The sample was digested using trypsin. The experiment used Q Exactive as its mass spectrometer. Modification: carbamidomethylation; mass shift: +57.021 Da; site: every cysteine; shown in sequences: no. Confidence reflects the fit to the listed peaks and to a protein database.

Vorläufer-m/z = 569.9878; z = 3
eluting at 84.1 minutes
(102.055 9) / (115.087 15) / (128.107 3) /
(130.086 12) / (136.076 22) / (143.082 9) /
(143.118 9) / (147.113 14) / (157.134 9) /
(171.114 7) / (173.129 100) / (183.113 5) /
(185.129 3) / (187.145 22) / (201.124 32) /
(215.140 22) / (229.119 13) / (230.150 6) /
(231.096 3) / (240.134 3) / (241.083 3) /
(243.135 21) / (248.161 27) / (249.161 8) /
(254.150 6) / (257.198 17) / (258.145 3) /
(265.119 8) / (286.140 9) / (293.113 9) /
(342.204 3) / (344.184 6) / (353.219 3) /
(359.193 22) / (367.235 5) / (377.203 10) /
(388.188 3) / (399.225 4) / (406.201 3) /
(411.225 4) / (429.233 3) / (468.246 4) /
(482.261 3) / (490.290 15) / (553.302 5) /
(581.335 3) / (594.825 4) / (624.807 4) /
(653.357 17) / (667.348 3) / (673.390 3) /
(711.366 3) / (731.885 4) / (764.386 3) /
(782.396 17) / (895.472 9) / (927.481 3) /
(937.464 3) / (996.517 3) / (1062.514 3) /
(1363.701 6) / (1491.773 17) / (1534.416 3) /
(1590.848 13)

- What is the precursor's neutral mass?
  Neutral mass = 3 × (m/z − 1.00728) = 1706.942 Da.

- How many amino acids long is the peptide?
  Peptide length = 15 residues.

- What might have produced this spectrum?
  SILDLGLTLEYLETK
ID confidence: almost certain, 99%

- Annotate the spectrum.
  102.06 → imm(E)
130.09 → y_1-NH3
136.08 → imm(Y)
143.12 → internal LG-CO
147.11 → y_1
171.11 → internal LG
173.13 → a_2
183.11 → b_2-H2O
187.15 → internal LT-CO
201.12 → b_2
215.14 → internal LT
229.12 → internal LD
230.15 → y_2-H2O
231.10 → internal ET
243.14 → internal LE
248.16 → y_2
265.12 → internal EY-CO
286.14 → internal DLG
293.11 → internal EY
342.20 → internal ILD
344.18 → internal TLE
359.19 → y_3-H2O
377.20 → y_3
388.19 → internal LEY-H2O
399.23 → internal LDLG
406.20 → internal LEY
411.23 → b_4-H2O
429.23 → b_4
490.29 → y_4
581.34 → b_6-H2O
653.36 → y_5
764.39 → y_6-H2O
782.40 → y_6
895.47 → y_7
996.52 → y_8

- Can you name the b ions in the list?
  b2 and b4.

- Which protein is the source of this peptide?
  Pseudouridine-5'-phosphate glycosidase (yeiN, A0A0B7GQT0, Treponema phagedenis), residues 164 to 178.

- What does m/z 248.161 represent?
  m/z 248.161: y_2, the last 2 residues (TK), charge 1+.

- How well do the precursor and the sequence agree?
  Calculation gives m/z 569.9853, hence an error of +4.3 ppm.